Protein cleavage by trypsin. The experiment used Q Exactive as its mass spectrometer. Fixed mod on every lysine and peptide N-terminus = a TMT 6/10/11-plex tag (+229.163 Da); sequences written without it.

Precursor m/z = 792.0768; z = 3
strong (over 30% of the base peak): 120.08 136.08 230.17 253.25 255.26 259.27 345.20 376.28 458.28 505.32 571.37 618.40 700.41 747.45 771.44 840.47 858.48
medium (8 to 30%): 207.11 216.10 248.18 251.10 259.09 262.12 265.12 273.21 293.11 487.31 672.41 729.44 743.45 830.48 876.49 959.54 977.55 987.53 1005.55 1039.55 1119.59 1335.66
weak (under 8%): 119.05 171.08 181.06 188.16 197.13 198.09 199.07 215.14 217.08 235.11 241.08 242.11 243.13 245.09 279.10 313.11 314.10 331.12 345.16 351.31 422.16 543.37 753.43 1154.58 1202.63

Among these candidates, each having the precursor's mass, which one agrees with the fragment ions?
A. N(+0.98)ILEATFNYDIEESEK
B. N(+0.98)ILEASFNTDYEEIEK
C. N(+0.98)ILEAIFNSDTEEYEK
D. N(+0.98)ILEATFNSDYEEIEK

N(+0.98)ILEASFNTDYEEIEK, listed as B. b and y ions matched to peaks: 7 for A, 16 for B, 7 for C and 13 for D.

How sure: 99%
Assigned peaks: 376.28 = y1, 505.32 = y2, 618.40 = y3, 747.45 = y4, 876.49 = y5, 1039.55 = y6, 1154.58 = y7, 345.20 = b1, 458.28 = b2, 571.37 = b3, 700.41 = b4, 771.44 = b5, 858.48 = b6, 1005.55 = b7, 1119.59 = b8, 1335.66 = b10, 487.31 = y2-H2O, 729.44 = y4-H2O, 753.43 = b5-H2O, 840.47 = b6-H2O, 987.53 = b7-H2O, 1202.63 = b9-H2O, 543.37 = a3, 672.41 = a4, 743.45 = a5, 830.48 = a6, 977.55 = a7, 198.09 = int NT-H2O, 199.07 = int TD-H2O, 207.11 = int SF-CO, 215.14 = int LE-CO, 216.10 = int NT, 217.08 = int TD, 235.11 = int SF, 241.08 = int EE-H2O, 243.13 = int LE, 251.10 = int DY-CO, 259.09 = int EE, 262.12 = int FN, 265.12 = int YE-CO, 279.10 = int DY, 293.11 = int YE, 313.11 = int NTD-H2O, 331.12 = int NTD, 422.16 = int YEE, 120.08 = Imm-F, 136.08 = Imm-Y, 230.17 = cleaved tag